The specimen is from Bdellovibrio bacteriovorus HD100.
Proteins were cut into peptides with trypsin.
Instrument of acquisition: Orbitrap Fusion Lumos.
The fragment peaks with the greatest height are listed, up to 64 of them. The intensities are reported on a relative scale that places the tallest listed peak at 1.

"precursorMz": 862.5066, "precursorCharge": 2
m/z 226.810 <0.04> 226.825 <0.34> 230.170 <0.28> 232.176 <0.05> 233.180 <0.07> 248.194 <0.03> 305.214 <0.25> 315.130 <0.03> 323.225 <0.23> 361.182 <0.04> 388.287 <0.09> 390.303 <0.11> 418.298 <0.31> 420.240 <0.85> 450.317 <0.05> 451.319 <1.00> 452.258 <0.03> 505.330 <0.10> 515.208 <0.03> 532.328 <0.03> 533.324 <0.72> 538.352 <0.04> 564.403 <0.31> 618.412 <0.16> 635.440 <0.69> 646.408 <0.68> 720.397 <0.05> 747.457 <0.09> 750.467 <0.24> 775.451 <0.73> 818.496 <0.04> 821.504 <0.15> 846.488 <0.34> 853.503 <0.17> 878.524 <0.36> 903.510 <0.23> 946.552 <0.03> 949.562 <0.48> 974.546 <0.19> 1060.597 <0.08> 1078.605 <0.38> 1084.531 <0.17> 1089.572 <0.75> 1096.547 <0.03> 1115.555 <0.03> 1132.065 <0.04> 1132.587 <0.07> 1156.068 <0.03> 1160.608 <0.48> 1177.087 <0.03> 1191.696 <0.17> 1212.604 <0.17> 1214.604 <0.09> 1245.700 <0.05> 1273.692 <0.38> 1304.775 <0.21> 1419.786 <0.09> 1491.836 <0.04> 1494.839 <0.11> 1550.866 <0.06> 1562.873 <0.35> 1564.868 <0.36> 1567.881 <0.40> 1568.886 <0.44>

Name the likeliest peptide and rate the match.
(+304.21)-DLIEAGADAIK(+304.21) - 99%

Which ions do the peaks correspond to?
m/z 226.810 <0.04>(unassigned) 226.825 <0.34>(unassigned) 230.170 <0.28>(unassigned) 232.176 <0.05>(unassigned) 233.180 <0.07>(unassigned) 248.194 <0.03>(unassigned) 305.214 <0.25>(tag ion) 315.130 <0.03>(int(AGAD)) 323.225 <0.23>(unassigned) 361.182 <0.04>(unassigned) 388.287 <0.09>(unassigned) 390.303 <0.11>(unassigned) 418.298 <0.31>(unassigned) 420.240 <0.85>(b1) 450.317 <0.05>(unassigned) 451.319 <1.00>(y1) 452.258 <0.03>(unassigned) 505.330 <0.10>(a2) 515.208 <0.03>(unassigned) 532.328 <0.03>(unassigned) 533.324 <0.72>(b2) 538.352 <0.04>(unassigned) 564.403 <0.31>(y2) 618.412 <0.16>(a3) 635.440 <0.69>(y3) 646.408 <0.68>(b3) 720.397 <0.05>(unassigned) 747.457 <0.09>(a4) 750.467 <0.24>(y4) 775.451 <0.73>(b4) 818.496 <0.04>(a5) 821.504 <0.15>(y5) 846.488 <0.34>(b5) 853.503 <0.17>(parent-H2O++) 878.524 <0.36>(y6) 903.510 <0.23>(b6) 946.552 <0.03>(a7) 949.562 <0.48>(y7) 974.546 <0.19>(b7) 1060.597 <0.08>(y8-H2O) 1078.605 <0.38>(y8) 1084.531 <0.17>(unassigned) 1089.572 <0.75>(b8) 1096.547 <0.03>(unassigned) 1115.555 <0.03>(unassigned) 1132.065 <0.04>(unassigned) 1132.587 <0.07>(unassigned) 1156.068 <0.03>(unassigned) 1160.608 <0.48>(b9) 1177.087 <0.03>(unassigned) 1191.696 <0.17>(y9) 1212.604 <0.17>(unassigned) 1214.604 <0.09>(unassigned) 1245.700 <0.05>(a10) 1273.692 <0.38>(b10) 1304.775 <0.21>(y10) 1419.786 <0.09>(unassigned) 1491.836 <0.04>(unassigned) 1494.839 <0.11>(unassigned) 1550.866 <0.06>(unassigned) 1562.873 <0.35>(unassigned) 1564.868 <0.36>(unassigned) 1567.881 <0.40>(unassigned) 1568.886 <0.44>(unassigned)